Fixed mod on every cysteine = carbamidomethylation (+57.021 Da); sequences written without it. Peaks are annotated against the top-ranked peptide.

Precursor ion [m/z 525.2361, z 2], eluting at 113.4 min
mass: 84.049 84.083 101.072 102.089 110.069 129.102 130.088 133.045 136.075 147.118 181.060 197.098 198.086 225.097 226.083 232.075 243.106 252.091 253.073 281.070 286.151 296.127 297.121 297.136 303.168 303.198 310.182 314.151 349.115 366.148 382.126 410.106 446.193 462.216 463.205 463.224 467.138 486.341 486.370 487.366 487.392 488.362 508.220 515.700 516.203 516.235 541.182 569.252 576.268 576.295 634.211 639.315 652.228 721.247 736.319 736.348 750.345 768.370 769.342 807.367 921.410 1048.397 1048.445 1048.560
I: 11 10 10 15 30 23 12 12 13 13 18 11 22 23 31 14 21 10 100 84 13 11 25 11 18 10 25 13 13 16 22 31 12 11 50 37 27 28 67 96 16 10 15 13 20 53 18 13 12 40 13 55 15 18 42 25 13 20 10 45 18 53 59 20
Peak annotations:
- a1+, 101.072
- imm C(cam), 133.045
- b2-H2O+, 225.097
- b2-NH3+, 226.083
- b2+, 243.106
- a3+, 286.151
- b3-H2O+, 296.127
- b3-NH3+, 297.121
- y2+, 303.168
- b3+, 314.151
- y3-NH3+, 446.193
- y3+, 463.205
- parent-H2O++, 516.235
- b5-H2O+, 569.252
- y4+, 576.295
- y5+, 736.319
- y6+, 807.367
- y7+, 921.410
Sequence: QNACLCQR
Probability correct: 99%
Mods: only the fixed ones | Calculated mass: 1048.4542 Da | Error: +3.2 ppm

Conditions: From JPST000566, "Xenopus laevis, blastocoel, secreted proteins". Organism(s): Xenopus laevis. NanoLC-MS/MS with miniaturized spray columns on Orbitrap Fusion Lumos, TripleTOF 5600 or Q Exactive. Digest: trypsin.